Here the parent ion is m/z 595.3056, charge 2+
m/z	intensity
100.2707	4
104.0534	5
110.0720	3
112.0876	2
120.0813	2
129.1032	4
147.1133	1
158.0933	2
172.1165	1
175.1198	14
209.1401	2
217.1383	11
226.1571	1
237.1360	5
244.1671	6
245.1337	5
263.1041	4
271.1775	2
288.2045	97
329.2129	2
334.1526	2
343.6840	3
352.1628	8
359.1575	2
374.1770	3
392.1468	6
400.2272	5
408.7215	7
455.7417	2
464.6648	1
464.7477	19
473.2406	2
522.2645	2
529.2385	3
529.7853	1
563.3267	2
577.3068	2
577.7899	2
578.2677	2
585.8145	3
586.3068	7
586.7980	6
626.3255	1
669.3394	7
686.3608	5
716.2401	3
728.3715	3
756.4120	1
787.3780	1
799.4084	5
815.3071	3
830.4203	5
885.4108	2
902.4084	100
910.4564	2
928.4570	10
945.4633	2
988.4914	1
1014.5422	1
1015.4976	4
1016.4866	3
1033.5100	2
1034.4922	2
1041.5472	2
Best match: MLEAGREDLR (secure, 99%)
Modified residues: none
Chemical formula: C48H84N16O17S
Theoretical neutral mass: 1188.5921 Da
Precursor error: +3.8 ppm
Backbone bonds with an ion: 6 of 9
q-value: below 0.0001
Source protein: Valine--tRNA ligase (valS, A0A8S0XA20)
Position in protein: 799-808
Protein's organism: Acididesulfobacillus acetoxydans
Annotated peaks:
104.05 → imm(M)
112.09 → imm(R-NH3)
158.09 → y1-NH3
175.12 → y1
217.14 → a2
245.13 → b2
271.18 → y2-NH3
288.20 → y2
374.18 → b3
408.72 → y7²⁺
473.24 → y8²⁺
529.79 → y9²⁺
586.31 → p-H2O²⁺
586.80 → p-NH3²⁺
728.37 → y6-NH3
787.38 → b7
799.41 → y7-NH3
902.41 → b8
928.46 → y8-NH3
1015.50 → b9
1041.55 → y9-NH3

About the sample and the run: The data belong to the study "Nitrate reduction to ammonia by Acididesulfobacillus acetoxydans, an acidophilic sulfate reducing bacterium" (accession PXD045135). The sample analysed here came from Acididesulfobacillus acetoxydans. Digestion of the proteins employed trypsin. Spectra were acquired by HCD fragmentation; the instrument was Orbitrap Exploris 480.